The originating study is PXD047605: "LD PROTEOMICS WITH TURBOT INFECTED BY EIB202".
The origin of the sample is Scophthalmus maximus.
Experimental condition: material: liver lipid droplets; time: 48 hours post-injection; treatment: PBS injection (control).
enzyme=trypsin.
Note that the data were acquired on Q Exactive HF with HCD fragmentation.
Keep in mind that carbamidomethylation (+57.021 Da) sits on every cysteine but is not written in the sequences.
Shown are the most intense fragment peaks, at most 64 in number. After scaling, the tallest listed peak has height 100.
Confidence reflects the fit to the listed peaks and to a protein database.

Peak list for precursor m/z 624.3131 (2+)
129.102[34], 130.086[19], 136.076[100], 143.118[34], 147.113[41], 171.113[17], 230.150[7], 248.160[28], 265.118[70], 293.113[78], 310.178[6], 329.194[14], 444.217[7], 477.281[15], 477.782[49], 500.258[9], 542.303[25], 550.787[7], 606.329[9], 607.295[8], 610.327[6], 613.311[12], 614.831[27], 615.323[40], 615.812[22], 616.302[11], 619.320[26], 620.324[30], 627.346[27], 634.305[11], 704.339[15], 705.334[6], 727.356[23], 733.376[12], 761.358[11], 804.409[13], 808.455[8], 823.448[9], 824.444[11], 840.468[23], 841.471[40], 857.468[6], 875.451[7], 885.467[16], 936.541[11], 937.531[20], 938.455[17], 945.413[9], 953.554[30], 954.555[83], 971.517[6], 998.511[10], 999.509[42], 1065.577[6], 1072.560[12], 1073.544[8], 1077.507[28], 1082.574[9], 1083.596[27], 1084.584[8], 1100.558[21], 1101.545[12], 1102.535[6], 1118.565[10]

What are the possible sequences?
* AVSDAAVETEAGK, probability 90%

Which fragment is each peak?
147.113 y1; 634.305 y6; 733.376 y7; 804.409 y8; 875.451 y9; 1077.507 y11; 171.113 b2; 129.102 y1-H2O; 130.086 y1-NH3; 143.118 a2; 230.150 a3
Probably mixed in: YELGRPPANTK (2+), giving 248.160 y2; 293.113 b2; 619.320 b5; 627.346 y6; 840.468 y8; 953.554 y9; 998.511 b9